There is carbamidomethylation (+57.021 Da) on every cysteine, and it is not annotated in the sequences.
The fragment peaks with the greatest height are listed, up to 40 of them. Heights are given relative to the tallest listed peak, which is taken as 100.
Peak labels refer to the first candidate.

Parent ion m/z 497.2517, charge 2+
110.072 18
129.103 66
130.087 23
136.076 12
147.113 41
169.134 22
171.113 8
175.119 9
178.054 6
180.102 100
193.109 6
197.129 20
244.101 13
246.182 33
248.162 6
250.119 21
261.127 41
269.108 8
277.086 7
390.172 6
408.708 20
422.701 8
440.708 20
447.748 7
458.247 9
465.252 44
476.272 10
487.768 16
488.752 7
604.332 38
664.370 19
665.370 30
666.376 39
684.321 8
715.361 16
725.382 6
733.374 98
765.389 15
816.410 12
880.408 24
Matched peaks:
129.103 → y1-H2O
130.087 → y1-NH3
147.113 → y1
197.129 → b2-CH4SO
246.182 → y2
261.127 → b2
390.172 → b3
408.708 → y8-CH4SO²⁺
440.708 → y8²⁺
465.252 → precursor-CH4SO²⁺
476.272 → y4
604.332 → y6
684.321 → b7-CH4SO
715.361 → y7-H2O
733.374 → y7
816.410 → y8-CH4SO
880.408 → y8
Likeliest peptide: LM(+15.99)EGATEVK, 99%
Theoretical neutral mass: 992.4848 Da
Cleavages seen: 6 of 8
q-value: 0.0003
Neutral mass: 992.489 Da
Order taken from the database: G4-A5, T6-E7

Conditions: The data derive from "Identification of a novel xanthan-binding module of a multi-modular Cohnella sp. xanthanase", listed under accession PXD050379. The origin of the sample is Cohnella sp. The sample: strain: 56 VKM B-36720; genome: JAZDQE000000000; material: culture supernatant (secretome); extract: in-gel tryptic digest. Proteins were cut into peptides with trypsin. Fragmentation: HCD; instrument: Q Exactive HF.